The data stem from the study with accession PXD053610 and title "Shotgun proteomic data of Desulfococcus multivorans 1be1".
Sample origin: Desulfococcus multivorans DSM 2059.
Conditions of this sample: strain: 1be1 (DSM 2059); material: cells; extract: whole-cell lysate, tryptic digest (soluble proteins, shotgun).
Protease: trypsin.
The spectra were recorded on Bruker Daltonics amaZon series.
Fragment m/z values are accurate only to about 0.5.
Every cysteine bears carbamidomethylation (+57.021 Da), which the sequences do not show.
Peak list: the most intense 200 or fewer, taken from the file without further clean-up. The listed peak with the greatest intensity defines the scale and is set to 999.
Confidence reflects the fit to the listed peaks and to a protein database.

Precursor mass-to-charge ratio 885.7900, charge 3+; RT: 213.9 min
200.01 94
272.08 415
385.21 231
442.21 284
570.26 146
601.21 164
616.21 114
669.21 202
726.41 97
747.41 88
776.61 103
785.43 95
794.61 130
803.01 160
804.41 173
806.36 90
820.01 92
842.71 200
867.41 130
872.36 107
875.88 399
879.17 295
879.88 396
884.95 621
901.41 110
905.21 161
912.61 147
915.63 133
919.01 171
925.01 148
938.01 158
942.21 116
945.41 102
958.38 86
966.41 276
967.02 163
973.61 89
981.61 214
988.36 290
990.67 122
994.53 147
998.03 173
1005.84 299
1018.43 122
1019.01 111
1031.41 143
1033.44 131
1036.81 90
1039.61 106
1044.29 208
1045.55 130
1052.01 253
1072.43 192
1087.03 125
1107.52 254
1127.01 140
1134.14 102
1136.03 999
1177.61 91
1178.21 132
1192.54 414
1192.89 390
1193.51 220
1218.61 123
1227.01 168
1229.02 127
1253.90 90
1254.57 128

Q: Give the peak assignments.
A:
272.08,y2
385.21,y3
442.21,y4
570.26,y6
669.21,y7
726.41,y8
747.41,y15++
875.88,y17++
879.88,precursor-H2O+++
988.36,y10
1005.84,y19++
1033.44,b9
1072.43,b20++
1107.52,b21++
1127.01,b22-H2O++
1136.03,b22++
1177.61,y22++
1192.54,b23++

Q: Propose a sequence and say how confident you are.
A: TVTVDELFQEGYDAVYVGVGAGLPR
Reliability: 99%
Also possible: nothing close

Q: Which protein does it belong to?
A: Glutamate synthase (NADPH), homotetrameric (dsmv_1758, S7TY23), residues 222 to 246.